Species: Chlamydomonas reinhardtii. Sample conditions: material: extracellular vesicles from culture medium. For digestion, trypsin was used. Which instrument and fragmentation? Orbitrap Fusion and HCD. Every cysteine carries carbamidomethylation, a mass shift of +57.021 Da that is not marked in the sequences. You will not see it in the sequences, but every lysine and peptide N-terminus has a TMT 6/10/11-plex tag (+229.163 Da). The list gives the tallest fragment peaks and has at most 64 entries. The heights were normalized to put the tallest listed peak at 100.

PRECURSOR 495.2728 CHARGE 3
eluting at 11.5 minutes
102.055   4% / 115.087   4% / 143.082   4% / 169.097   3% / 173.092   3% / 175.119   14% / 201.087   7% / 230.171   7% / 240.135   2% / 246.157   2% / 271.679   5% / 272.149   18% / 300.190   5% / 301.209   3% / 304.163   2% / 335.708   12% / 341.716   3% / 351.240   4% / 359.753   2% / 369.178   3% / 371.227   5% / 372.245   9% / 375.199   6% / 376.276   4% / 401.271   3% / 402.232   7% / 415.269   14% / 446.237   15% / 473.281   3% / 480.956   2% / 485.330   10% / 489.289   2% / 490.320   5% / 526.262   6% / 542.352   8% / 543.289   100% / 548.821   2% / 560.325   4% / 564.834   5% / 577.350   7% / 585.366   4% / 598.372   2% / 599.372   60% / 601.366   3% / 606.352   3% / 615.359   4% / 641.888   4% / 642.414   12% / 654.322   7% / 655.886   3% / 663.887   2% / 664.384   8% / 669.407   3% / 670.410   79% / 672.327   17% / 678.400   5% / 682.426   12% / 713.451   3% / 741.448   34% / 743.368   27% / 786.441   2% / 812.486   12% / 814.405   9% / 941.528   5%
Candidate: AAIGGAAAEPAAER
Estimated probability: 99%
Formula: C60[13C]4H107N18[15N]O21; Calculated mass: 1482.7993 Da; Mass error: -1.9 ppm; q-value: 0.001; Protein's organism: Chlamydomonas reinhardtii; Precursor neutral mass: 1482.797 Da; Order not shown by the fragments: none
Matched peaks:
102.055	imm(E)
115.087	internal AA-CO
143.082	internal AA
169.097	internal PA
173.092	internal AE-CO
175.119	y1
201.087	internal AE
230.171	intact tag
240.135	internal PAA
272.149	y5²⁺
301.209	b1
304.163	y2
369.178	internal AAEP
372.245	b2
375.199	y3
446.237	y4
485.330	b3
526.262	y5-NH3
542.352	b4
543.289	y5
599.372	b5
642.414	a6
654.322	y6-H2O
670.410	b6
672.327	y6
713.451	a7
741.448	b7
743.368	y7
812.486	b8
814.405	y8
941.528	b9